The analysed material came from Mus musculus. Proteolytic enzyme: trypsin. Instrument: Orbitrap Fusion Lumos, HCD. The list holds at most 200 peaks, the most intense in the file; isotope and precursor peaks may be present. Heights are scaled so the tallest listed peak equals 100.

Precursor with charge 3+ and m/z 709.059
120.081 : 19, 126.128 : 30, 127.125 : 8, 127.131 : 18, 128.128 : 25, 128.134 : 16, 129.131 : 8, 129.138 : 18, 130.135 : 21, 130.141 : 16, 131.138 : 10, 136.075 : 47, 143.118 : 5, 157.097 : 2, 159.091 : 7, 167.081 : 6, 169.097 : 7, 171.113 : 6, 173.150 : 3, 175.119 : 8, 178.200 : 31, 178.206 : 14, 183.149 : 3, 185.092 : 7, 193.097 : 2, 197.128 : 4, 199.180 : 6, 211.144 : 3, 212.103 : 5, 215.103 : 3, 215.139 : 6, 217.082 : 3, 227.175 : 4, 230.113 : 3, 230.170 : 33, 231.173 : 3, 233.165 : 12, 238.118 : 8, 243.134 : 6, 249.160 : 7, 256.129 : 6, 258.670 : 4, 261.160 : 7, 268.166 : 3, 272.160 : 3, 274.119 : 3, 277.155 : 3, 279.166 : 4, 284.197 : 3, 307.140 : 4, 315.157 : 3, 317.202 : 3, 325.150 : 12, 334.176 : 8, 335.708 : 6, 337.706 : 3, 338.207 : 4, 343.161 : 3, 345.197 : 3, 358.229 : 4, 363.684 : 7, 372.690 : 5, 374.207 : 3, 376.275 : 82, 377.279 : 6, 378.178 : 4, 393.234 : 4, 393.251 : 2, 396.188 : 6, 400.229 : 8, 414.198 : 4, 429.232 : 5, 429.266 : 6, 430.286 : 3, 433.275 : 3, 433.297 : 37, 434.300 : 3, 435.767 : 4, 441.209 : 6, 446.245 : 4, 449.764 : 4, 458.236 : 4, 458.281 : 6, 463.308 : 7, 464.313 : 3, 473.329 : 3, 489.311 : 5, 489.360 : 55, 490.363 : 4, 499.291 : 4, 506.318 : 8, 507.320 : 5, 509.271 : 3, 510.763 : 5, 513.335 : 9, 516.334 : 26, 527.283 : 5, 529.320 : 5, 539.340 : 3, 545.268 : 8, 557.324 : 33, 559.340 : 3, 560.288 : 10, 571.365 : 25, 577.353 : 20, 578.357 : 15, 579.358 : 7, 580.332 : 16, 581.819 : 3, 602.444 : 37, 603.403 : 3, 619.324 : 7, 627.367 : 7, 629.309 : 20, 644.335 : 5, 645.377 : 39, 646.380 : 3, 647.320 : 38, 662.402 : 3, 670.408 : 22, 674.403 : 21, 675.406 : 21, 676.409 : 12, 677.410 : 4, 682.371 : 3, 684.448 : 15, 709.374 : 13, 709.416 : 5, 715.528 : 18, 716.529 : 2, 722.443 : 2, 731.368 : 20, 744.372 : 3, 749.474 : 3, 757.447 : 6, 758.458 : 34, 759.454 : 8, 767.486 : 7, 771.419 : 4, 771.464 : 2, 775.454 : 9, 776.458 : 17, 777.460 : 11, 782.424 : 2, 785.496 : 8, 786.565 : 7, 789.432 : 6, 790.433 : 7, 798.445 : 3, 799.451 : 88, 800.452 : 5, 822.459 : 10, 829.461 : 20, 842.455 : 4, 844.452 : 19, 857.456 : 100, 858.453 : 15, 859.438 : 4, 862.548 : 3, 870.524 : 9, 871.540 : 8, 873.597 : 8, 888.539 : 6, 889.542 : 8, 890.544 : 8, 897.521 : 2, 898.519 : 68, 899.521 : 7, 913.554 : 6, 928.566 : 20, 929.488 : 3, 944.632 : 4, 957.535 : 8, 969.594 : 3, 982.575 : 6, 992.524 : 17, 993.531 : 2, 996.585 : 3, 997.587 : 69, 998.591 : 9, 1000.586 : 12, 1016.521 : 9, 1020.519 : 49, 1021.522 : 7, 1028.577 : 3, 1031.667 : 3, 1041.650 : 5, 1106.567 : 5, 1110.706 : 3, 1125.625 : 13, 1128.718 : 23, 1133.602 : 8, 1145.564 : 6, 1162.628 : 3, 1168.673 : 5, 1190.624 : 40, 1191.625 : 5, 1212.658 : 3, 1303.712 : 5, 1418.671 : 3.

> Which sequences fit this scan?
[TMT6plex]-SENSPLYIGILEM[Oxidation]GK[TMT6plex] [99%]

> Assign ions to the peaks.
857.456 b6; 376.275 y1; 1020.519 b7; 136.075 imm. Y; 1190.624 b9; 645.377 y4-CH4SO; 647.320 b4; 433.297 y2; 758.458 y5-CH4SO; 230.170 intact tag; 126.128 tag reporter; 516.334 y3-CH4SO; 128.128 tag reporter; 130.135 tag reporter; 928.566 y7-CH4SO; 829.461 a6; 629.309 b4-H2O; 127.131 tag reporter; 129.138 tag reporter; 992.524 a7; 128.134 tag reporter; 130.141 tag reporter; 580.332 y3; 858.453 b6 iso1; 822.459 y5; 131.138 tag reporter; 560.288 b3; 1133.602 b8; 871.540 y6-CH4SO; 127.125 tag reporter; 759.454 y5-CH4SO iso1; 129.131 tag reporter; 334.176 internal-YIG; 619.324 a4; 1021.522 b7 iso1; 377.279 y1 iso1; 1303.712 b10; 1191.625 b9 iso1; 1041.650 y8-CH4SO; 446.245 b2; 284.197 internal-IGI; 646.380 y4-CH4SO iso1; 744.372 b5; 231.173 intact tag iso1; 1162.628 a9; 317.202 b1; 374.207 internal-PLY; 434.300 y2 iso1; 993.531 a7 iso1
Apparently also in the isolation window: [TMT6plex]-QAQIEVVPSASALIIK[TMT6plex] [z=3] - 429.266 b2; 489.360 y2; 557.324 b3; 602.444 y3; 670.408 b4; 715.528 y4; 786.565 y5; 799.451 b5; 873.597 y6; 898.519 b6; 944.632 y7; 997.587 b7; 1031.667 y8; 1128.718 y9